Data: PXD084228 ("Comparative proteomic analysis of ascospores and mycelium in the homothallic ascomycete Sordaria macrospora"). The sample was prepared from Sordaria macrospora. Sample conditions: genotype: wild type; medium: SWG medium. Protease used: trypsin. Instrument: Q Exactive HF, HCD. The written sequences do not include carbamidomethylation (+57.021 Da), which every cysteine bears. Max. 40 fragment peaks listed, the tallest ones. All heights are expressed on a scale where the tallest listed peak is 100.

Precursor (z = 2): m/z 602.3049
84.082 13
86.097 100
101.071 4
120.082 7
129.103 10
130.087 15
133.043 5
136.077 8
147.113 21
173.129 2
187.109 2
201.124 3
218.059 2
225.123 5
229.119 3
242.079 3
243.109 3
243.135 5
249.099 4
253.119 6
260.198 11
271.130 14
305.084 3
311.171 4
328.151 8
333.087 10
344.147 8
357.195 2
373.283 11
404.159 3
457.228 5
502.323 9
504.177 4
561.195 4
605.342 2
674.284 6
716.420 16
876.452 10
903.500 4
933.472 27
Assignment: (fo)-EIGCDVELLK
Reliability: medium, 75%
Other possibilities: -
Peaks accounted for:
m/z 86.097: imm. L/I
m/z 933.472: y8
m/z 147.113: y1
m/z 716.420: y6
m/z 130.087: y1-NH3
m/z 271.130: b2
m/z 84.082: imm. K-NH3
m/z 373.283: y3
m/z 260.198: y2
m/z 333.087: internal GCD
m/z 876.452: y7
m/z 129.103: y1-H2O
m/z 502.323: y4
m/z 328.151: b3
m/z 344.147: internal DVE
m/z 253.119: b2-H2O
m/z 243.135: a2
m/z 133.043: imm. C(cam)
m/z 457.228: internal DVEL
m/z 504.177: internal CDVE
m/z 201.124: internal VE-CO
m/z 229.119: internal VE
m/z 218.059: internal GC